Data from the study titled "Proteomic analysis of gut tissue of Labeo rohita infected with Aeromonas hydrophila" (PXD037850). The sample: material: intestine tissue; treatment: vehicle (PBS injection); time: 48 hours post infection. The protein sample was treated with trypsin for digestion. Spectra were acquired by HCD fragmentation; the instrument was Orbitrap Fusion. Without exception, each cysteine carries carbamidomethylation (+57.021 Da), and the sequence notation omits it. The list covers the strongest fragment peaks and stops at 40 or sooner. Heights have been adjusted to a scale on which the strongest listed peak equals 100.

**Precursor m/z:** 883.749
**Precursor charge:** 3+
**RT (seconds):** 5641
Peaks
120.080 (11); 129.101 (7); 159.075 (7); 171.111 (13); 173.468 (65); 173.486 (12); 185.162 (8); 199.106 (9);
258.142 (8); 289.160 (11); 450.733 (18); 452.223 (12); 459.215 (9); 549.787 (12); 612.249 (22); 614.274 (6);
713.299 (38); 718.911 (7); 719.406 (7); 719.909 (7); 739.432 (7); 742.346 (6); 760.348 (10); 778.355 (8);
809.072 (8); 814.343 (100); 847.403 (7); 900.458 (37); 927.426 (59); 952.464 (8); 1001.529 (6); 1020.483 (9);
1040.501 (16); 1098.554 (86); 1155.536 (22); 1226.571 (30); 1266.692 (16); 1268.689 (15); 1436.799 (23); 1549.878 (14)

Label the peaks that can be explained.
289.160 (y3 +GGR), 452.223 (y4 +Y), 612.249 (y5 +C), 713.299 (y6 +T), 814.343 (y7 +T), 927.426 (y8 +I), 1040.501 (y9 +L), 1155.536 (y10 +D), 1226.571 (y11 +A), 159.075 (b2 +SA), 258.142 (b3 +V), 459.215 (b5 +NS), 1020.483 (b10), 614.274 (b7-NH3), 760.348 (b8-H2O), 171.111 (internal-AV), 120.080 (F immonium)

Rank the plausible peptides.
SAVNSATFLESCGVADLITTCYGGR
Reliability: 0.99
Competing matches: n/a